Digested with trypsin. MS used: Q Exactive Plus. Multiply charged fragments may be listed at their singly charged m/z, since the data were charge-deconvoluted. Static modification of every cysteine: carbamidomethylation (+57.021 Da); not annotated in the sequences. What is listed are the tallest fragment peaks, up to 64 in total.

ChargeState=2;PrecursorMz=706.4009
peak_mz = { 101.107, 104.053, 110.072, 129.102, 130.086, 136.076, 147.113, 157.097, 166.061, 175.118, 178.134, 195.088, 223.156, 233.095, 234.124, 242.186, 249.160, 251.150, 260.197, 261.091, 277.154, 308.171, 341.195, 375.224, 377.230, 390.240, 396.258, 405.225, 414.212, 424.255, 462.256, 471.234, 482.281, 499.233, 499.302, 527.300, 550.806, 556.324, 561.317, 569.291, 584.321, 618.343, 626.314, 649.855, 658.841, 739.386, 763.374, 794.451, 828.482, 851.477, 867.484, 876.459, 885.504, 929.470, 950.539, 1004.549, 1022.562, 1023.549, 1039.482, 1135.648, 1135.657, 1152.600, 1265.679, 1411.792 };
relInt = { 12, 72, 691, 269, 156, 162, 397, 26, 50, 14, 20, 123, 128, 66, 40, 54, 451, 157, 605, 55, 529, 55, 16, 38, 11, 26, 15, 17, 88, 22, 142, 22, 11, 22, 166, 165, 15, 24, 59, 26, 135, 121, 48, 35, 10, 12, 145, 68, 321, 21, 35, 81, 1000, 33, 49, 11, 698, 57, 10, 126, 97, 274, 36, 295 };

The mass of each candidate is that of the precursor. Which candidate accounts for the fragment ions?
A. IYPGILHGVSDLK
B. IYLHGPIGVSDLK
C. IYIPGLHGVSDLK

Answer B: IYLHGPIGVSDLK.

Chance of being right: 99%
Annotation: 101.107 imm K; 110.072 imm H; 129.102 y1-H2O; 130.086 y1-NH3; 136.076 imm Y; 147.113 y1; 157.097 GV internal; 195.088 HG internal; 223.156 LH-CO internal; 242.186 y2-H2O; 249.160 a2; 251.150 LH internal; 260.197 y2; 277.154 b2; 308.171 LHG internal; 341.195 b6++; 375.224 y3; 390.240 b3; 405.225 LHGP internal; 414.212 YLH internal; 462.256 y4; 471.234 YLHG internal; 499.302 a4; 527.300 b4; 556.324 a5; 561.317 y5; 569.291 PIGVSD internal; 584.321 b5; 618.343 y6; 649.855 y12++; 794.451 b7; 828.482 y8; 851.477 b8; 867.484 y9-H2O; 885.504 y9; 950.539 b9; 1004.549 y10-H2O; 1022.562 y10; 1135.648 y11; 1152.600 b11; 1265.679 b12; 1411.792 p